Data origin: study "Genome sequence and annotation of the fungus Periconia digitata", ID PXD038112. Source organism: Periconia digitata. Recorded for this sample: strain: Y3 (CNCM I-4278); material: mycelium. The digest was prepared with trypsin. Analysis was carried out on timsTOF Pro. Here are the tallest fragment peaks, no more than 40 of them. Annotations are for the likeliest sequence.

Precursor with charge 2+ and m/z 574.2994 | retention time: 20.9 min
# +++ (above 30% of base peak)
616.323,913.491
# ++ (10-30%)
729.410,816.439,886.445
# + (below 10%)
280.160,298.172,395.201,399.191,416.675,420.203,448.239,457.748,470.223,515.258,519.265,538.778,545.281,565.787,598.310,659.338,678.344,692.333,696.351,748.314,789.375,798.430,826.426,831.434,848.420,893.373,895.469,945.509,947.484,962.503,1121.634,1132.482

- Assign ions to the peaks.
  m/z 420.203: y4
m/z 519.265: y5 +V
m/z 616.323: y6 +P
m/z 729.410: y7 +I
m/z 816.439: y8 +S
m/z 913.491: y9 +P
m/z 538.778: y10^2 +Y
m/z 598.310: y6-18
m/z 798.430: y8-18
m/z 895.469: y9-18
m/z 448.239: y9-18^2
m/z 565.787: p-17^2
m/z 298.172: internal PSI
m/z 470.223: internal PVSDA

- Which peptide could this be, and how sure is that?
  AYPSIPVSDAK
Chance of being right: 0.99
Next best: none in contention

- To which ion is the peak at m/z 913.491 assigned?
  The ion y9 accounts for m/z 913.491: the last 9 residues (PSIPVSDAK), charge 1+.